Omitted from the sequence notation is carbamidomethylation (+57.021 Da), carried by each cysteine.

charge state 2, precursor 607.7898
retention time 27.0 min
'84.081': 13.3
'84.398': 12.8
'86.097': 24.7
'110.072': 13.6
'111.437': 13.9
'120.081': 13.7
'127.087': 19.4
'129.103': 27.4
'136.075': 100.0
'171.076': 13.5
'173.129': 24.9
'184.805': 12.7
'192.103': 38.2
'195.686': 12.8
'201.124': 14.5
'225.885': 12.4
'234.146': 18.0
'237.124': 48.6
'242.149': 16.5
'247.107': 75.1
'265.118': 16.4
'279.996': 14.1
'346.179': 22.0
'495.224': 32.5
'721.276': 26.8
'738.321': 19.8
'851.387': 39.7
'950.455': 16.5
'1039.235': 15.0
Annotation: 234.146 y2 | 495.224 y4 | 738.321 y6 | 851.387 y7 | 950.455 y8 | 265.118 b2 | 129.103 y1-H2O | 721.276 y6-NH3 | 247.107 b2-H2O | 346.179 b3-H2O | 237.124 a2 | 173.129 int(TV-CO) | 201.124 int(TV) | 242.149 int(LQ) | 84.081 imm. K-NH3 | 86.097 imm. L/I | 136.075 imm. Y
Sequences that fit:
1. YTVLQDTCSK | firm
Modifications: only the fixed ones | Formula: C51H83N13O19S | Calculated mass: 1213.5649 Da | Bond coverage: 5 of 9 | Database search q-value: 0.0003 | Neutral mass: 1213.565 Da | Residues the ladder does not order: Y1-T2, Q5-D6, T7-C8, S9-K10

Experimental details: The origin of the sample is Rattus rattus. Sample conditions: material: limb bone; extract: acid-insoluble guanidine hydrochloride extract. The digesting enzyme was trypsin. Data acquired on Q Exactive HF.